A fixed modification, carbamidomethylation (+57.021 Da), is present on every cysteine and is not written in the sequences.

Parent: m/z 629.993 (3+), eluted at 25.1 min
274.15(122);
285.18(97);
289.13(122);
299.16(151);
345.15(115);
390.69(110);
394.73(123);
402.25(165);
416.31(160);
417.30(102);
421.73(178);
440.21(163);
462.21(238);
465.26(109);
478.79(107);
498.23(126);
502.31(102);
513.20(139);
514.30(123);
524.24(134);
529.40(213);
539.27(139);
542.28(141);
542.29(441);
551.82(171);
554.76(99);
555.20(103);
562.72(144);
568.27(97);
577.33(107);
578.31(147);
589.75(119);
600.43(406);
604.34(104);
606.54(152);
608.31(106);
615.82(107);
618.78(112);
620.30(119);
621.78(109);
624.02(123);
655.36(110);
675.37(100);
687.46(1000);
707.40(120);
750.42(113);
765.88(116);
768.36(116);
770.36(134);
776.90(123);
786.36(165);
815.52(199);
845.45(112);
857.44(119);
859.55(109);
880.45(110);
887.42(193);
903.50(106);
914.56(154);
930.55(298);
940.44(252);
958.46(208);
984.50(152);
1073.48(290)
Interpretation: KAENVEDTADQSAIKLR
Estimated confidence: confident
Mods: none | Formula: C78H134N24O30 | Calculated monoisotopic mass: 1886.9698 Da | Backbone bonds with an ion: 10 of 16 | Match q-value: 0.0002 | Measured neutral mass: 1886.957 Da | Order not shown by the fragments: A2-V5, E6-D7, A13-I14, K15-L16
Annotated peaks: y3 (416.31); a5 (514.30); b5 (542.29); y10^2 (551.82); y5 (600.43); y6 (687.46); b7-H2O (768.36); b7 (786.36); y7 (815.52); b16^2 (857.44); y16^2 (880.45); b8 (887.42); y8 (930.55); b9-H2O (940.44); b9 (958.46); b10 (1073.48)

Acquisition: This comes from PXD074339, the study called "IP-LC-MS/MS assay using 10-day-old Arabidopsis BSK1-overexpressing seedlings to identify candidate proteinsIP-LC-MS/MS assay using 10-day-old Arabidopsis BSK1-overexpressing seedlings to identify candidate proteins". Source species: Arabidopsis thaliana. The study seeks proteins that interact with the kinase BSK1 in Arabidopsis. Conditions of this sample: material: seedlings; time: 10 days; extract: anti-GFP immunoprecipitation. Proteins were cut into peptides with trypsin. Setup: timsTOF Pro, CID.